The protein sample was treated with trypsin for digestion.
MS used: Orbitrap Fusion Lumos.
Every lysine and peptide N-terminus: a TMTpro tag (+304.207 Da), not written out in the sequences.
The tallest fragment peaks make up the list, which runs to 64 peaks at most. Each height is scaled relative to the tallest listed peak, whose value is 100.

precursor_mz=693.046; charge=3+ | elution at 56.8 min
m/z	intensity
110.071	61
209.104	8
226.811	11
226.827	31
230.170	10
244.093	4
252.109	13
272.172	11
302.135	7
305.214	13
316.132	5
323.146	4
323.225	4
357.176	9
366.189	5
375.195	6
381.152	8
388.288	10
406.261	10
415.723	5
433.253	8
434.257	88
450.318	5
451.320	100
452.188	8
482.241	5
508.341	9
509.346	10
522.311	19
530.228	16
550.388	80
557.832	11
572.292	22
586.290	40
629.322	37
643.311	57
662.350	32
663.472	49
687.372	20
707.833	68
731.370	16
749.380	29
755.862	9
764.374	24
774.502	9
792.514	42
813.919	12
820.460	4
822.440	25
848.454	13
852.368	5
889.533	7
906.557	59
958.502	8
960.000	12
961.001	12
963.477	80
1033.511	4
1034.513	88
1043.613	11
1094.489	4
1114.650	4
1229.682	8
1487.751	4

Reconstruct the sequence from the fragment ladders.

The precursor m/z of 693.046 at charge 3+ translates to a neutral mass of 2076.116 Da.

y ions, from the C-terminus, starting at water plus a proton (19.018):
y1 451.320: +432.302 = K(+304.21)
y2 550.388: +99.068 = V
y3 663.472: +113.084 = L/I
y4 792.514: +129.042 = E
y5 906.557: +114.043 = N
y6 1043.613: +137.056 = H
y7 1114.650: +71.037 = A
y8 1229.682: +115.032 = D
Remaining mass between the last y ion and MH+: 847.44 = a gap, not read here

b series (read from the N-terminus; start 1.007, a proton):
b1 434.257: +433.250 = E with the terminal +304.21
b3 662.350: +228.093 = a gap that fits D + L/I, or E + V, or M + P, or N + N (order open)
b4 749.380: +87.030 = S
b5 848.454: +99.074 = V
b6 963.477: +115.023 = D
b7 1034.513: +71.036 = A

What the steps support is E{228.093}SVDAHNELVK; they leave the rest open. L = Leu or Ile.

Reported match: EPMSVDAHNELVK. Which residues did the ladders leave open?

Gap 228.093 -> PM (228.093)
Peptide mass: 2076.117 Da (calculated).

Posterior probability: 99%
Peak labels: 451.320 (y1); 434.257 (b1); 1034.513 (b7); 963.477 (b6); 550.388 (y2); 707.833 (b10²⁺); 110.071 (H immonium); 906.557 (y5); 643.311 (b9²⁺); 663.472 (y3); 792.514 (y4); 586.290 (b8²⁺); 662.350 (b3); 749.380 (b4); 822.440 (y12²⁺); 764.374 (b11²⁺); 687.372 (parent-NH3³⁺); 522.311 (y6²⁺); 731.370 (b4-H2O); 530.228 (PMSVD internal); 305.214 (intact tag); 252.109 (HN internal); 848.454 (b5); 1043.613 (y6); 557.832 (y7²⁺); 406.261 (a1); 755.862 (b11-NH3²⁺); 357.176 (NEL internal); 774.502 (y4-H2O); 381.152 (HNE internal); 452.188 (AHNE internal); 1229.682 (y8); 209.104 (AH internal); 889.533 (y5-NH3); 302.135 (SVD internal); 316.132 (PMS internal); 1114.650 (y7); 323.146 (AHN internal); 244.093 (NE internal); 820.460 (a5)